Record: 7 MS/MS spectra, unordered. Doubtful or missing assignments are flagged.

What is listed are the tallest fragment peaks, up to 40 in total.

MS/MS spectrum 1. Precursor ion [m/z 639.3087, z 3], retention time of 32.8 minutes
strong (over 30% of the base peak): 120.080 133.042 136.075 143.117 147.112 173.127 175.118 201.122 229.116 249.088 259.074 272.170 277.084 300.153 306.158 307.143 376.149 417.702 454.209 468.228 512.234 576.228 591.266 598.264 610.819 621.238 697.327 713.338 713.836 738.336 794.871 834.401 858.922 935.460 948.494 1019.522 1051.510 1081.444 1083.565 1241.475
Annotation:
136.075 → imm Y
175.118 → y1
201.122 → a2
229.116 → b2
272.170 → y2
713.338 → y12++
713.836 → y12++ isotope
794.871 → y13++
948.494 → y8
1019.522 → y9
Leading candidate: IDVYYNEANN[Deamidated]GKYVPR (more likely than not) / IDVYYNEAN[Deamidated]NGKYVPR (less likely)
These differ only in where the modification sits.

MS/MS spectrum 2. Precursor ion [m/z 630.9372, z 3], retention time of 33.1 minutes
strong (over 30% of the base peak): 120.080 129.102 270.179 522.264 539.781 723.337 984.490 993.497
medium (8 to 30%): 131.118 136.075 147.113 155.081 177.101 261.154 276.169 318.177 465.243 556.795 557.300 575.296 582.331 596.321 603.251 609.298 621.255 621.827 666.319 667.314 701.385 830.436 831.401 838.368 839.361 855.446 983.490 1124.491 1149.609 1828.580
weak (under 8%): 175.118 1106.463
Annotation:
120.080 → imm F
129.102 → y1-H2O
147.113 → y1
261.154 → y3
318.177 → y4
465.243 → y5
522.264 → y6
603.251 → b8-H2O
609.298 → y7
621.255 → b8
666.319 → y8
723.337 → y9
838.368 → y10
1106.463 → y14-NH3
Leading candidate: TGFGSGGGFGGGNN[Deamidated]GGSGFGGGK (highly likely)
Modifications: deamidation on N14 | Error: -1.6 ppm | Bond coverage: 10 of 22 | Source protein: ATP-dependent RNA helicase glh-1 (glh-1, P34689)

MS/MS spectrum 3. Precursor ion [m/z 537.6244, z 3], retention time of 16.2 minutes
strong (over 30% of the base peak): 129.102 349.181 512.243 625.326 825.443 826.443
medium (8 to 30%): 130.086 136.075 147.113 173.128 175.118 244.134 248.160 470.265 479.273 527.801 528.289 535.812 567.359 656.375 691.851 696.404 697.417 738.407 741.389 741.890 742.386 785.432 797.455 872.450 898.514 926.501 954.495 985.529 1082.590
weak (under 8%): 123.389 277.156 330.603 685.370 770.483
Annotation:
136.075 → imm Y
175.118 → y1
277.156 → IY internal
349.181 → y3
512.243 → y4
625.326 → y5
656.375 → b6
691.851 → y12++
738.407 → y6
741.389 → y13++
741.890 → y13++ isotope
742.386 → y13++ 2nd isotope
825.443 → y7
826.443 → y7 isotope
872.450 → b8
954.495 → y8
985.529 → b9
1082.590 → y9
Leading candidate: KVNGEKESIIYSSR selected as M+1 (almost certain)
Modifications: none | Bond coverage: 10 of 13 | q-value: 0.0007

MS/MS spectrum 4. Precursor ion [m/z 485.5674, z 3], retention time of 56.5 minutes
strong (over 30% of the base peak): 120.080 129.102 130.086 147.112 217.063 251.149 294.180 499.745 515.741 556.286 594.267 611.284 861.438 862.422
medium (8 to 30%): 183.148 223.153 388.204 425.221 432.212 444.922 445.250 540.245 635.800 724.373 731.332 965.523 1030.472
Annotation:
120.080 → imm F
129.102 → y1-H2O
130.086 → y1-NH3
147.112 → y1
217.063 → a2
223.153 → LH-CO internal
251.149 → LH internal
294.180 → y2
425.221 → y3
499.745 → y8++
515.741 → b9++
540.245 → y4
556.286 → y9++
594.267 → b5
611.284 → y5
724.373 → y6
731.332 → b6
861.438 → y7
1030.472 → b9
Leading candidate: C[Pyro-carbamidomethyl]TVLHHIADMFK (more likely than not)

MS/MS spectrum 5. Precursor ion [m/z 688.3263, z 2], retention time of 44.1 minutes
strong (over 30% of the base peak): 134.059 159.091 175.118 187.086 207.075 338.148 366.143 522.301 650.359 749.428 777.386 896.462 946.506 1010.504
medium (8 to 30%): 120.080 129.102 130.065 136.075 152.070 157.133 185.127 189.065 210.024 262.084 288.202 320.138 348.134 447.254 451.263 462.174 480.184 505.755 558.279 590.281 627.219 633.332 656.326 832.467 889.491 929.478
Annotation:
136.075 → imm Y
159.091 → imm W
175.118 → y1
262.084 → NM[Oxidation] internal
288.202 → y2
338.148 → a2
348.134 → b2-H2O
366.143 → b2
451.263 → y3
462.174 → b3-H2O
480.184 → b3
505.755 → y8++
522.301 → y4
627.219 → b4
633.332 → y5-NH3
650.359 → y5
656.326 → precursor-CH4SO++
749.428 → y6
832.467 → y7-CH4SO
896.462 → y7
946.506 → y8-CH4SO
1010.504 → y8
Leading candidate: YW[Oxidation]NM[Oxidation]VQAYLR (more likely than not)

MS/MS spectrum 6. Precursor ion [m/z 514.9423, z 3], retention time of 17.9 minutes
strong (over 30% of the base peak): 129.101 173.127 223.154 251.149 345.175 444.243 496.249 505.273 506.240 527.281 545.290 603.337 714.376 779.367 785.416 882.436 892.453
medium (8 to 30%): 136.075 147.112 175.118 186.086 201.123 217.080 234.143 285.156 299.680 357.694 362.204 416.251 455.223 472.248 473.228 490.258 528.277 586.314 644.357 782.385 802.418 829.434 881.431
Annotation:
129.101 → y1-H2O
147.112 → y1
173.127 → VT-CO internal
186.086 → NA internal
201.123 → VT internal
217.080 → SE internal
234.143 → y2
285.156 → VNA internal
345.175 → b3
357.694 → y6++
362.204 → y3
416.251 → a4
444.243 → b4
472.248 → y4-H2O
473.228 → y4-NH3
490.258 → y4
527.281 → b10++
545.290 → b5
586.314 → y5-NH3
603.337 → y5
644.357 → b6
714.376 → y6
785.416 → y7
829.434 → b8
881.431 → y8-H2O
882.436 → y8-NH3
Leading candidate: KSEVTVNAQ[Ammonia-loss]LQQSK (about even) / KSEVTVNAQLQ[Ammonia-loss]QSK (less likely)
These differ only in where the modification sits.

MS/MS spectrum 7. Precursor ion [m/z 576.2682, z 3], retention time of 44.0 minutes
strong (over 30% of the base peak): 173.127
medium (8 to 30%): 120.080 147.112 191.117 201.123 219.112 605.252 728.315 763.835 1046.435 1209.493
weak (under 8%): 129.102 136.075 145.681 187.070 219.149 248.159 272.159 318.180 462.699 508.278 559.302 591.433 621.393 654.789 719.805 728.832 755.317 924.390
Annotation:
120.080 → imm F
129.102 → y1-H2O
136.075 → imm Y
147.112 → y1
173.127 → a2
191.117 → AF-CO internal
201.123 → b2
219.112 → AF internal
248.159 → y2
272.159 → b3
318.180 → AFV internal
508.278 → y4
605.252 → y10++
654.789 → y11++
719.805 → y12-NH3++
728.315 → y12++
755.317 → y13-NH3++
763.835 → y13++
1046.435 → y9
1209.493 → y10
Leading candidate: SLAFVYGETDNPYTK with a sodium ion in place of a proton (+21.982 Da) (unlocalised) (highly likely)
Source protein: FACT complex subunit spt-16 (spt-16, Q9N5R9)

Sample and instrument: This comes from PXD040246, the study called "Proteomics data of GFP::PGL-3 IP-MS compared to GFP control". The specimen is from Caenorhabditis elegans. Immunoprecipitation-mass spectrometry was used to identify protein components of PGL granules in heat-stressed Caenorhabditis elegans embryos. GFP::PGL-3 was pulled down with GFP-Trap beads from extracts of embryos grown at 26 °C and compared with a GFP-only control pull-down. The sample: material: embryos; treatment: heat stress (26 °C); extract: GFP-Trap immunoprecipitation. The peptides result from digestion with trypsin. The fragmentation method was HCD, and the measurements were made on Orbitrap Exploris 480.